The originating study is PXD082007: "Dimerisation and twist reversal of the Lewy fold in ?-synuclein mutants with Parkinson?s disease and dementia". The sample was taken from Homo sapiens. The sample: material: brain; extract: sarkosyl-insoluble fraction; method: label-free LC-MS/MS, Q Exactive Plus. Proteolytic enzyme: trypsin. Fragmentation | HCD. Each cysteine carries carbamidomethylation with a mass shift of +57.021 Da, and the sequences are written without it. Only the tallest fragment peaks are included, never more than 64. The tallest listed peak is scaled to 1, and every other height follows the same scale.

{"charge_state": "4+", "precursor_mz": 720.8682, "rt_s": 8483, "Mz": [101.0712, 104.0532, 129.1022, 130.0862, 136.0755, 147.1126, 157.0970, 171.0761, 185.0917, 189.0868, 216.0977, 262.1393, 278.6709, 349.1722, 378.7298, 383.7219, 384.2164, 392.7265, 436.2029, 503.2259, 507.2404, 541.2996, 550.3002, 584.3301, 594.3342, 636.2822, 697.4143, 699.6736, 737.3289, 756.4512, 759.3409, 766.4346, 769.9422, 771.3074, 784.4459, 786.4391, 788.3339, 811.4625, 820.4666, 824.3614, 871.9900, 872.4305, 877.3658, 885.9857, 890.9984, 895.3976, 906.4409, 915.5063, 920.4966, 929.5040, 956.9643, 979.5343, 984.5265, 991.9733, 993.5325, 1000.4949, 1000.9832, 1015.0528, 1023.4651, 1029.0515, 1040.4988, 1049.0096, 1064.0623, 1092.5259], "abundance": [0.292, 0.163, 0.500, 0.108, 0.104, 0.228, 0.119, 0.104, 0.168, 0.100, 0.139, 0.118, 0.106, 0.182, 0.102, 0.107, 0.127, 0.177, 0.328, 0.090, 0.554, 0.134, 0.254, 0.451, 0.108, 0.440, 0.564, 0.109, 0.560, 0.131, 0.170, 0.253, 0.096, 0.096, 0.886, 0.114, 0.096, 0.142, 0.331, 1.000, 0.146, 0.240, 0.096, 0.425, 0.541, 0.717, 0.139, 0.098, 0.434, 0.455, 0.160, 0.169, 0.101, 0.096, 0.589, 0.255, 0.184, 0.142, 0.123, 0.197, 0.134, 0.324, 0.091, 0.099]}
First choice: QRWLLSPSTTLRVTMSQASTEASSDK - 0.99
Precursor error: -0.4 ppm
Explained intensity: 80%
Bond coverage: 18 of 25
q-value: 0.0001
Source protein: Protein-arginine deiminase type-2 (PADI2, Q9Y2J8)
Order taken from the database: Q1-L4, P7-S8, T10-V13
Labelled peaks: 101.07 a1, 104.05 imm. M, 129.10 y1-H2O, 130.09 y1-NH3, 147.11 y1, 157.10 int. SP-CO, 171.08 int. ST-H2O, 185.09 int. SP, 189.09 int. ST, 216.10 int. SQ, 262.14 y2, 349.17 y3, 383.72 b6-H2O^2, 384.22 b6-NH3^2, 392.73 b6^2, 436.20 y4, 503.23 y10-H2O^2, 507.24 y5, 584.33 b4, 636.28 y6, 697.41 b5, 699.67 y20^3, 737.33 y7, 756.45 a6, 766.43 b6-H2O, 769.94 b13^2, 784.45 b6, 811.46 b14-H2O^2, 820.47 b14^2, 824.36 y8, 885.99 b15^2, 895.40 y9, 906.44 y17^2, 920.50 b16-H2O^2, 929.50 b16^2, 956.96 y18^2, 984.53 b17-H2O^2, 991.97 y19-NH3^2, 993.53 b17^2, 1023.47 y10, 1029.05 b18^2, 1040.50 y20-NH3^2, 1049.01 y20^2, 1064.06 b19-NH3^2, 1092.53 y21^2